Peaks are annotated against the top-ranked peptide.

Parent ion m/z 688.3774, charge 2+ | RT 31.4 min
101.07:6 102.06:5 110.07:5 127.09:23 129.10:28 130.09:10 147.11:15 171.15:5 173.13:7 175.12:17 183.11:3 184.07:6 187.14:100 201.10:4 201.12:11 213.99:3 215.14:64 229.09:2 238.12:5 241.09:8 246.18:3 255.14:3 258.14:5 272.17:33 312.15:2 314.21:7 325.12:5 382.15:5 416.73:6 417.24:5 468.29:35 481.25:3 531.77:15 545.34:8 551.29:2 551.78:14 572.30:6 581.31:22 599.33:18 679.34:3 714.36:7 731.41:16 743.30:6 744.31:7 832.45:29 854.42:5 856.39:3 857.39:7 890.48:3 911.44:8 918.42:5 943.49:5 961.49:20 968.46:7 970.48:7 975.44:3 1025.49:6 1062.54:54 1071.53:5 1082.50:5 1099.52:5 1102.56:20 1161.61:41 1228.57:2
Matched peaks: 102.06 = imm. E | 173.13 = internal VT-CO | 175.12 = y1 | 183.11 = internal VT-H2O | 187.14 = a2 | 201.12 = internal VT | 215.14 = b2 | 258.14 = internal EK | 314.21 = b3 | 416.73 = y7²⁺ | 481.25 = y8²⁺ | 531.77 = y9²⁺ | 545.34 = y4 | 572.30 = y10-H2O²⁺ | 581.31 = y10²⁺ | 731.41 = y6 | 832.45 = y7 | 943.49 = y8-H2O | 961.49 = y8 | 1062.54 = y9 | 1161.61 = y10
Top candidate: TIVTETGEKIER
Confidence: 0.99
Mods: none
Molecular formula: C58H102N16O22
Monoisotopic mass: 1374.7355 Da
Bonds covered: 7 of 11
Source protein: Small ribosomal subunit protein eS1 (DPMN_115966, A0A9D4KNV9)
Residues: 239-250
Neutral mass: 1374.740 Da
Stretches of unproven order: T1-I2, G7-E8, K9-E11
Probable co-eluting peptide: GGGGGGGGGM(+15.99)DMPVPR, charge 2, m/z 687.80; its peaks: 229.09 = b4 | 272.17 = y2 | 468.29 = y4 | 599.33 = y5 | 714.36 = y6 | 918.42 = y8 | 975.44 = y9

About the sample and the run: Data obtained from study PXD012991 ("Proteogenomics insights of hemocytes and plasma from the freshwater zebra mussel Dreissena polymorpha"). Sample source (organism): Dreissena polymorpha. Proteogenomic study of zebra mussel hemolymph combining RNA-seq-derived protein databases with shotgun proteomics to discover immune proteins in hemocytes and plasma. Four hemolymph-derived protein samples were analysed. Proteins were cut into peptides with trypsin. Instrument: Q Exactive.